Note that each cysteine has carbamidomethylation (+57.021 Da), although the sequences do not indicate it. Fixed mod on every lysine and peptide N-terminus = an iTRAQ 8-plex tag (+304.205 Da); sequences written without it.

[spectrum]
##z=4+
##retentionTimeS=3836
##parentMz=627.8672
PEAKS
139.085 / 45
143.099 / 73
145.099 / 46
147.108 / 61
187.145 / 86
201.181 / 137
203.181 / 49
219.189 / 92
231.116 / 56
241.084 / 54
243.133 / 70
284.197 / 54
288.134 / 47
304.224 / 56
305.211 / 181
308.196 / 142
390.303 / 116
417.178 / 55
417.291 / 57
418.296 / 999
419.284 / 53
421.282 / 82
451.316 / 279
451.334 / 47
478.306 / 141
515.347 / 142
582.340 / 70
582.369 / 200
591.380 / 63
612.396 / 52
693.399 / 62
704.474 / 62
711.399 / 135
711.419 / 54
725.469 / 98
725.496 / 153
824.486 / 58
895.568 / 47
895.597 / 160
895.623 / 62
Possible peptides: {"IPPIIGLLEEGFTIEMK": "very strong, 99%"}
Modified residues: only the fixed ones | Calculated mass: 2507.4534 Da | Precursor error: -5.5 ppm | Backbone bonds with an ion: 9 of 16 | Measured neutral mass: 2507.440 Da
Annotated peaks:
mz,ion
243.133,internal-LE
284.197,internal-IIG
305.211,whole tag
308.196,internal-PPI
390.303,a(1)
418.296,b(1)
421.282,internal-PPII
451.316,y(1)
515.347,b(2)
582.369,y(2)
612.396,b(3)
693.399,y(3)-H2O
711.399,y(3)
725.496,b(4)
824.486,y(4)
895.597,b(6)

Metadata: The origin of the sample is Arachis hypogaea. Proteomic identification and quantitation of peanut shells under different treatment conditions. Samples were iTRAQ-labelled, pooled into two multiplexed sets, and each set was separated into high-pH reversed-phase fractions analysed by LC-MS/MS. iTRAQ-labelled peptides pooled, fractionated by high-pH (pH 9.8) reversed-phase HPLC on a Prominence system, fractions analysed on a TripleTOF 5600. Recorded for this sample: run type: fraction series; material: shell; extract: high-pH reversed-phase peptide fraction; itraq channels: mixed treatment conditions. Digestion enzyme: trypsin. Spectrometer: TripleTOF 5600.